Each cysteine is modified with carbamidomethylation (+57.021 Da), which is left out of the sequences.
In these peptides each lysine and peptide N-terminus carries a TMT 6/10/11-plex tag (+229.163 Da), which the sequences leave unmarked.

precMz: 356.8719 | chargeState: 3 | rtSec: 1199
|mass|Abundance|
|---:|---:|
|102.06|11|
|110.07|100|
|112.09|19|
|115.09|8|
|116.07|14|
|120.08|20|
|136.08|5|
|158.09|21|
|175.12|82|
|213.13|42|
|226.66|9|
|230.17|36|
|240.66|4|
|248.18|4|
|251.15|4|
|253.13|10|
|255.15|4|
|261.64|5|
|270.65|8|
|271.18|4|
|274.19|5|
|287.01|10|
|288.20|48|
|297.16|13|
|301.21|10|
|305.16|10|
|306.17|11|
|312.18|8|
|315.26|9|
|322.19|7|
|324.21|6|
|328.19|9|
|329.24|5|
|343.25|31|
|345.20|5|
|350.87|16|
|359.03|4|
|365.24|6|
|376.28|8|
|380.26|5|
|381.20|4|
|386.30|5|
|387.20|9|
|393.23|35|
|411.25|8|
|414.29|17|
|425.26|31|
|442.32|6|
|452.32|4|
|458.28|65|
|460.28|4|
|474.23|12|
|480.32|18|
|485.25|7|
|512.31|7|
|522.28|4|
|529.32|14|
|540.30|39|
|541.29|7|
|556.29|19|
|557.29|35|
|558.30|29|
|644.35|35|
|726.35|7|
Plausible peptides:
1) LDADHLR [0.99]
PTMs: only the fixed ones
Formula: C43[13C]4H78N13[15N]O14
Calculated monoisotopic mass: 1067.5926 Da
Precursor mass error: +1.1 ppm
Explained intensity: 57%
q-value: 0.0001
Protein: Arf-GAP with Rho-GAP domain, ANK repeat and PH domain-containing protein 1 (Arap1, A0A8I6AQA1)
Organism: Rattus norvegicus
Measured neutral mass: 1067.594 Da
Matched peaks: {"immonium H": 110.07, "immonium R-NH3": 112.09, "y1-NH3": 158.09, "y1": 175.12, "y3++": 213.13, "whole tag": 230.17, "int(HL)": 251.15, "y4-H2O++": 261.64, "y4++": 270.65, "y2-NH3": 271.18, "y2": 288.20, "y5-H2O++": 297.16, "y5++": 306.17, "a1": 315.26, "b1": 343.25, "precursor-H2O+++": 350.87, "y3": 425.26, "b2": 458.28, "y4-H2O": 522.28, "b3": 529.32, "b4": 644.35, "y6": 726.35}

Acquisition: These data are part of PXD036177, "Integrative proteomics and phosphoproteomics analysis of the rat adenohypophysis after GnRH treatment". organism=Rattus norvegicus. Sample details: material: adenohypophysis; multiplexed conditions: negative control and GnRH (gonadorelin) treated. Protease for the digest: trypsin. Setup: Q Exactive HF, HCD.